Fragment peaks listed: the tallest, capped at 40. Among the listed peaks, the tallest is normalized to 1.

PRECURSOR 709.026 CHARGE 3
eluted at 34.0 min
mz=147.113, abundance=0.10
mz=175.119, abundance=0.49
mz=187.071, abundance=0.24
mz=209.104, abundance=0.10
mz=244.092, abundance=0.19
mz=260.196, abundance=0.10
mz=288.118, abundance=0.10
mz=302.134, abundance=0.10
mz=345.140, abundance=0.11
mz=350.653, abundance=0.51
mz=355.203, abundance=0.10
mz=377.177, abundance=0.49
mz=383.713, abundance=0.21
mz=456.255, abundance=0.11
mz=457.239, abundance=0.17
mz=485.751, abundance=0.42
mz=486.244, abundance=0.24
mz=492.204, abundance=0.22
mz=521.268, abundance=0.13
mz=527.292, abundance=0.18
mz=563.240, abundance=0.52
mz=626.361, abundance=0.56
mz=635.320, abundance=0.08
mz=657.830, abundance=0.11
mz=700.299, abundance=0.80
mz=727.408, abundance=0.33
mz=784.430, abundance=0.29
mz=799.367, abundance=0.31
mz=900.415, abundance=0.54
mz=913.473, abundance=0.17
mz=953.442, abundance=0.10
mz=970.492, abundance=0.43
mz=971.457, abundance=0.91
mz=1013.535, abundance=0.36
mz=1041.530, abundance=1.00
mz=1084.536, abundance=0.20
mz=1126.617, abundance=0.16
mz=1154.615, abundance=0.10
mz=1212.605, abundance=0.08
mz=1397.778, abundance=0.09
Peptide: [Carbamidomethyl]-RIEAVTGEGAIATVHADSDR, probability 60% / RIE[Carbamidomethyl]AVTGEGAIATVHADSDR, probability 5%
Labelled peaks for the first candidate: 175.119 y1 | 377.177 y3 | 492.204 y4 | 563.240 y5 | 700.299 y6 | 350.653 y6^2 | 799.367 y7 | 900.415 y8 | 971.457 y9 | 1084.536 y10 | 1212.605 y12 | 456.255 b3 | 527.292 b4 | 626.361 b5 | 727.408 b6 | 784.430 b7 | 913.473 b8 | 457.239 b8^2 | 970.492 b9 | 485.751 b9^2 | 1041.530 b10 | 521.268 b10^2 | 1154.615 b11 | 953.442 y9-H2O | 355.203 b6-H2O^2 | 383.713 b7-H2O^2 | 1013.535 a10 | 1126.617 a11 | 187.071 int. GE | 209.104 int. HA | 244.092 int. GEG | 288.118 int. TGE | 345.140 int. TGEG

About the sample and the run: Material from Escherichia coli was analysed. The peptides come from proteins digested with trypsin. The spectra come from Q Exactive, and fragmentation was by HCD.